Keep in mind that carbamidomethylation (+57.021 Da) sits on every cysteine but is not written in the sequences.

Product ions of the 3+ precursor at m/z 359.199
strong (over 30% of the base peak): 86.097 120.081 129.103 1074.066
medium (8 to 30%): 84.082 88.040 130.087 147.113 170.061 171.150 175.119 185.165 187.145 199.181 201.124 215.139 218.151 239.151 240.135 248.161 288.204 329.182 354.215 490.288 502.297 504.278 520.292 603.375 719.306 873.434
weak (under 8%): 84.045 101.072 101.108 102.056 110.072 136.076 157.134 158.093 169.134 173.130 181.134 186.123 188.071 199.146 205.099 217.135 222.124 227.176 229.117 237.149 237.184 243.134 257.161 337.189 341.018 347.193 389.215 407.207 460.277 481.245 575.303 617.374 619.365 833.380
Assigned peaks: 147.113 (y1 +K), 218.151 (y2 +A), 347.193 (y3 +E), 460.277 (y4 +L), 575.303 (y5 +D), 257.161 (b2 +KQ), 354.215 (b3 +P), 129.103 (y1-H2O), 130.087 (y1-NH3), 201.124 (y2-NH3), 329.182 (y3-H2O), 239.151 (b2-H2O), 240.135 (b2-NH3), 337.189 (b3-NH3), 101.108 (a1), 84.045 (immonium E-H2O), 84.082 (immonium K-NH3), 86.097 (immonium L/I), 88.040 (immonium D), 101.072 (immonium Q), 102.056 (immonium E), 120.081 (immonium F)
Rank 1: KQPFDLEAK
Probability: 99%
Lower-ranked matches: none in contention
Mods: none
Theoretical neutral mass: 1074.5710 Da
From protein: Heat shock protein Hsp88 (SMACR_01721, A0A8S8ZYJ1)
Location: 437-445
Taxon: Sordaria macrospora
Observed mass: 1074.575 Da

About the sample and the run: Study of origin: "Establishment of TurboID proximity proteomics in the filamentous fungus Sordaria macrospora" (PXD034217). The sample was sourced from Sordaria macrospora. Conditions of this sample: material: mycelium; medium: Sordaria Westergaard's medium with 50 nM biotin and 40 mg/L arginine; time: 4 days growth; treatment: biotin boost 10 µM, 30 min; extract: biotin affinity purification (Strep-Tactin). The peptides result from digestion with trypsin. Tandem mass spectra were obtained on Q Exactive HF. Fragment m/z values are singly charged equivalents where a charge could be assigned, and as recorded otherwise.